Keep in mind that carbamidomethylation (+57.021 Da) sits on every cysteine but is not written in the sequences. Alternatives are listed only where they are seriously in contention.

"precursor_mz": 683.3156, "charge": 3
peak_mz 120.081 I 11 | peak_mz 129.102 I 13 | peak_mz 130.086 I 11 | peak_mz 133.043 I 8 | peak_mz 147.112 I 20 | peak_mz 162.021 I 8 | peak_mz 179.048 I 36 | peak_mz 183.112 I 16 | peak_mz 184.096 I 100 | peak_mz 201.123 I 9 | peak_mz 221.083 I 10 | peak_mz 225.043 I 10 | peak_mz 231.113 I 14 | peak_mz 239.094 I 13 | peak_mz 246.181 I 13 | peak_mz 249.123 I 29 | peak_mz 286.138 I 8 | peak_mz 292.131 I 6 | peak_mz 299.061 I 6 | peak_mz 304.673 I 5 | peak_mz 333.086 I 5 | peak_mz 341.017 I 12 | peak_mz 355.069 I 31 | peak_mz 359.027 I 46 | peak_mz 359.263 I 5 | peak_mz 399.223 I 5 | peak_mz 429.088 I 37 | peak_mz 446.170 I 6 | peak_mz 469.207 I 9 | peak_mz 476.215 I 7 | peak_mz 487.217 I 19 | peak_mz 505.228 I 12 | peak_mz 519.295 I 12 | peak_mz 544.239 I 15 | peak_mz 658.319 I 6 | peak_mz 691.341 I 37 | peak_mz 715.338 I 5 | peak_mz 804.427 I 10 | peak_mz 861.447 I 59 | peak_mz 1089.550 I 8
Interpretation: CVK(+100.02)AVTEGAQAVEEPSIC
Reliability: 60%
Not ruled out: something else [40%]
Fragment matches:
peak_mz 120.081 I 11 ion ? | peak_mz 129.102 I 13 ion ? | peak_mz 130.086 I 11 ion ? | peak_mz 133.043 I 8 ion a1 | peak_mz 147.112 I 20 ion ? | peak_mz 162.021 I 8 ion ? | peak_mz 179.048 I 36 ion y1 | peak_mz 183.112 I 16 ion ? | peak_mz 184.096 I 100 ion ? | peak_mz 201.123 I 9 ion ? | peak_mz 221.083 I 10 ion ? | peak_mz 225.043 I 10 ion ? | peak_mz 231.113 I 14 ion ? | peak_mz 239.094 I 13 ion ? | peak_mz 246.181 I 13 ion ? | peak_mz 249.123 I 29 ion ? | peak_mz 286.138 I 8 ion ? | peak_mz 292.131 I 6 ion y2 | peak_mz 299.061 I 6 ion ? | peak_mz 304.673 I 5 ion ? | peak_mz 333.086 I 5 ion ? | peak_mz 341.017 I 12 ion ? | peak_mz 355.069 I 31 ion ? | peak_mz 359.027 I 46 ion ? | peak_mz 359.263 I 5 ion ? | peak_mz 399.223 I 5 ion ? | peak_mz 429.088 I 37 ion ? | peak_mz 446.170 I 6 ion ? | peak_mz 469.207 I 9 ion ? | peak_mz 476.215 I 7 ion y4 | peak_mz 487.217 I 19 ion ? | peak_mz 505.228 I 12 ion ? | peak_mz 519.295 I 12 ion ? | peak_mz 544.239 I 15 ion ? | peak_mz 658.319 I 6 ion b5 | peak_mz 691.341 I 37 ion ? | peak_mz 715.338 I 5 ion ? | peak_mz 804.427 I 10 ion ? | peak_mz 861.447 I 59 ion ? | peak_mz 1089.550 I 8 ion ?

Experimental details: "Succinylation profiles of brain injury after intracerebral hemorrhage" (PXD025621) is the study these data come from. Sample: Mus musculus. Digestion: trypsin. Spectra were recorded on Q Exactive HF using HCD fragmentation.